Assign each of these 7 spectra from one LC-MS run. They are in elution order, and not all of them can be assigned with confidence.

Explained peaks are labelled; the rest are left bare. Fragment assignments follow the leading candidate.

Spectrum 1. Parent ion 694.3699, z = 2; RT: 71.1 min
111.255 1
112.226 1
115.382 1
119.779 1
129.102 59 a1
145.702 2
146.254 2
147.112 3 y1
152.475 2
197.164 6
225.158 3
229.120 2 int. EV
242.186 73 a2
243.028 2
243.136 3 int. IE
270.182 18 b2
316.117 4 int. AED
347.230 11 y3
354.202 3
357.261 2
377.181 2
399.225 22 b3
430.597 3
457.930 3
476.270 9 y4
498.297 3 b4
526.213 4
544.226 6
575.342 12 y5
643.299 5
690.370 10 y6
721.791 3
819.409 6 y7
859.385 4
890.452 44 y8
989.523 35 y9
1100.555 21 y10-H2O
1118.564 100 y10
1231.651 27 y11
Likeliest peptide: [Carbamidomethyl]-VIEVAEDVESLK
Confidence: 65%
Other possibilities: none of these (35%)

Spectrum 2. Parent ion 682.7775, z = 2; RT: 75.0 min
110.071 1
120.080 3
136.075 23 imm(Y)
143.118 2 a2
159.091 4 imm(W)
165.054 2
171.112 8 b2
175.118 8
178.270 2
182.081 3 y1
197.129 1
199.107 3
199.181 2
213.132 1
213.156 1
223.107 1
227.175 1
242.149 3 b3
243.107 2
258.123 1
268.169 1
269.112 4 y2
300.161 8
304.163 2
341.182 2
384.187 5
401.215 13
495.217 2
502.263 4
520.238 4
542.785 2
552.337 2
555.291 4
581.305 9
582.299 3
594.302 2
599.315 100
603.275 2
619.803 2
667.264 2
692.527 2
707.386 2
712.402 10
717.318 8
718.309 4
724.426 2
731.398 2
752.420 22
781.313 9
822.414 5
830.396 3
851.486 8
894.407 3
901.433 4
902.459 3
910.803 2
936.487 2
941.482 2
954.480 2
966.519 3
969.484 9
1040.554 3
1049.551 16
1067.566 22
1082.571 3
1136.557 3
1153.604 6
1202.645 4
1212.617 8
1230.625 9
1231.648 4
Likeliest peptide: VAAWYDNEM[Oxidation]SY
Confidence: 35%
Other possibilities: none of these (65%)

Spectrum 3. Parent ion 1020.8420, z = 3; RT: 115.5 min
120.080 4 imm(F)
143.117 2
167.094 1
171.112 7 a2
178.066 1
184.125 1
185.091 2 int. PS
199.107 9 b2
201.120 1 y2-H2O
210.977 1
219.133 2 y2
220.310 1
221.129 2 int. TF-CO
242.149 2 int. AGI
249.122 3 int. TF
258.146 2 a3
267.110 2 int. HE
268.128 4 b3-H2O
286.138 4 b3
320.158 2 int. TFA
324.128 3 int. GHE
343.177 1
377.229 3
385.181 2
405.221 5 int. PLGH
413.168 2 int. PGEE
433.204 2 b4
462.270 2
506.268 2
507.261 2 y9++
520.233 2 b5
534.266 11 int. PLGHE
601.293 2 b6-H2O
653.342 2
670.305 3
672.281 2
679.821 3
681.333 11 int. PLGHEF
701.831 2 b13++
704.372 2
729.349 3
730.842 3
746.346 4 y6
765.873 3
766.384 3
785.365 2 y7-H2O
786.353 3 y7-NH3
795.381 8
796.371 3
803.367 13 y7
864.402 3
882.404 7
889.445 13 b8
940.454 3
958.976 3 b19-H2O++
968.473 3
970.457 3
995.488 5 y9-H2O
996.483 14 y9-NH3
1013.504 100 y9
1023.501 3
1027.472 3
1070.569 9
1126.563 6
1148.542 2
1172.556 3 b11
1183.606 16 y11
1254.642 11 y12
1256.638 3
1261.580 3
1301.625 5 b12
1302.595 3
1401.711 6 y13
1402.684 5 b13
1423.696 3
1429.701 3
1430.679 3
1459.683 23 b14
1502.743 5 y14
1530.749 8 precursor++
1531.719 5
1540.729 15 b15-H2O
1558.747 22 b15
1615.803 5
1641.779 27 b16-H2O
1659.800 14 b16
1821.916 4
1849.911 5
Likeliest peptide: TPSFSVNRPGEETGVTFAGIPLGHEFNSL
Confidence: 99%
Theoretical neutral mass: 3059.4989 Da; Explained intensity: 75%; Bond coverage: 17 of 28; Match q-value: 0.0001; Order taken from the database: T1-P2, V6-R8, P9-E11, G19-I20, P21-L22, H24-N27, S28-L29

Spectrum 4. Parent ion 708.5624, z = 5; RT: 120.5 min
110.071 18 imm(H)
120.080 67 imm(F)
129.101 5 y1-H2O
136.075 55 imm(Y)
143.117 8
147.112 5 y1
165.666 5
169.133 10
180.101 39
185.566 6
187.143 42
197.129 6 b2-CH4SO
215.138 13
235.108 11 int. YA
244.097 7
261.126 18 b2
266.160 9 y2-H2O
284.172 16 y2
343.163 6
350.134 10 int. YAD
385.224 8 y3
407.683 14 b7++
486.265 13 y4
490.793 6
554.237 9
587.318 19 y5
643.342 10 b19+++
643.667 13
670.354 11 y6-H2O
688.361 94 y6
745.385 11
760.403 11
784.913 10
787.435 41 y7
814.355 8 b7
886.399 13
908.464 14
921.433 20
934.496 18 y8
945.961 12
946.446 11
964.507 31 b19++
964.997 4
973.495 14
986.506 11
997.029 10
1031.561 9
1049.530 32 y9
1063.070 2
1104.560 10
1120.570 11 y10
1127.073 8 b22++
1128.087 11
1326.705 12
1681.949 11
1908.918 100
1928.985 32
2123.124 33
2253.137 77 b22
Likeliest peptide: LM[Oxidation]VDMAHIAGLVAAGLHPNPVEYADFVTTTTHK selected as M+3
Confidence: 90%
Theoretical neutral mass: 3534.7639 Da; Explained intensity: 54%; Bond coverage: 14 of 32; Order taken from the database: L1-M2, V3-H7, I8-N19, P20-E22

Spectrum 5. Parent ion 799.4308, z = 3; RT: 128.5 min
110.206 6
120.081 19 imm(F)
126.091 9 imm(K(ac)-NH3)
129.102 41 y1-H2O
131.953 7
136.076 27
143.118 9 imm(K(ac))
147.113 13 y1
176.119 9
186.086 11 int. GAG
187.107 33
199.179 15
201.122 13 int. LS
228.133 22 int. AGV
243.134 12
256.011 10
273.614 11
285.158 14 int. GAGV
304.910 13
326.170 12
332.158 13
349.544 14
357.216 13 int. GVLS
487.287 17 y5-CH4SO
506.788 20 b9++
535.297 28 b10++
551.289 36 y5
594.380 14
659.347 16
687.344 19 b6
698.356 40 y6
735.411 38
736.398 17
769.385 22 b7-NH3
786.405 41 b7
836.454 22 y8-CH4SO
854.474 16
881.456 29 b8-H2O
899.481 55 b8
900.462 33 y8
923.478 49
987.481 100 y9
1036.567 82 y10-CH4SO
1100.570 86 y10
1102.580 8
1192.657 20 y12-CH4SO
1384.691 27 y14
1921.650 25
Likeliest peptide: SNSK[Acetyl]DIVLIGAGVLSTTFGSM[Oxidation]LK
Confidence: 70%
Other possibilities: [Acetyl]-SNSKDIVLIGAGVLSTTFGSM[Oxidation]LK (15%); none of these (15%)

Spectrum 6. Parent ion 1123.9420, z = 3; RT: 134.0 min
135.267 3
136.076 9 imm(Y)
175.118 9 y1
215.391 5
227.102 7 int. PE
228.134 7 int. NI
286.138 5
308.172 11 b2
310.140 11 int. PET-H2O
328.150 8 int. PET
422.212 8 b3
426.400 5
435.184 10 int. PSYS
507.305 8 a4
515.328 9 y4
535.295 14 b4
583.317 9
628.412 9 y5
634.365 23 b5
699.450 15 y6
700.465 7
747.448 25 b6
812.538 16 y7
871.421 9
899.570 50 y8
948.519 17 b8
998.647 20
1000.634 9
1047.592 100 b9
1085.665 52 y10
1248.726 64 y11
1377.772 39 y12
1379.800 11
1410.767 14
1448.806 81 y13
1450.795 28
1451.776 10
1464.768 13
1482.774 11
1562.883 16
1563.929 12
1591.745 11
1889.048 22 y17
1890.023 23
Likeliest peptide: K[Acetyl]HNIVISNVPSYSPETIAEYSVSIALQLVR
Confidence: 90%
Theoretical neutral mass: 3368.7980 Da; Explained intensity: 74%; Bond coverage: 18 of 29; Order taken from the database: K1-H2, S7-N8, P10-S13, P14-I17, S21-V22, Q27-V29

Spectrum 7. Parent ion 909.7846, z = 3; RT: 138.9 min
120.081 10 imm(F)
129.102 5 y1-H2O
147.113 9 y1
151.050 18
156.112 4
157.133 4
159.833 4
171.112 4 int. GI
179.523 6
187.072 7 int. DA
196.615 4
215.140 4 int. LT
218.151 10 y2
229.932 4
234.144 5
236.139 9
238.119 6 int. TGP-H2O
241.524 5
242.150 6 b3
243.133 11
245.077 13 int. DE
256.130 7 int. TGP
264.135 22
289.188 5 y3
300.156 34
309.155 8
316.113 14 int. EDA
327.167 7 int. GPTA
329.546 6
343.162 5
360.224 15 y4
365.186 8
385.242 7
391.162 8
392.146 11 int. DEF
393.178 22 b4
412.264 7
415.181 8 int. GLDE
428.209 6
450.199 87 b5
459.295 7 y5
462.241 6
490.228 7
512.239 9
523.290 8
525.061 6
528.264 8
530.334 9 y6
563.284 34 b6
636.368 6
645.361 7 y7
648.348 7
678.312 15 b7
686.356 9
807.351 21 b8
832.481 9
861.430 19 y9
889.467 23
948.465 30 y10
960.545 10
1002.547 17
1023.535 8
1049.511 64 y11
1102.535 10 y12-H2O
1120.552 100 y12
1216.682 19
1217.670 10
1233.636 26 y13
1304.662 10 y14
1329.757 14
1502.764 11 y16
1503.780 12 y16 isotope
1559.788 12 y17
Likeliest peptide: AGIEGLDEFLTGPTAIATSSEDAVAAAK, carrying a sodium ion in place of a proton (+21.982 Da) at an undetermined site
Confidence: 90%

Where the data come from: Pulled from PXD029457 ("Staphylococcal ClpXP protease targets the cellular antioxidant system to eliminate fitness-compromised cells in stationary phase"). The biological material was derived from Staphylococcus aureus. 100 µg protein reduced (DTT), alkylated (iodoacetamide), trypsin digested, C18 cleaned; 500 ng on 50 cm PepMap C18 nanoLC, 155 min gradient; Orbitrap Fusion Lumos DDA, HCD, MS1 120k, MS2 30k. The sample was digested using trypsin. These spectra were measured on Orbitrap Fusion Lumos.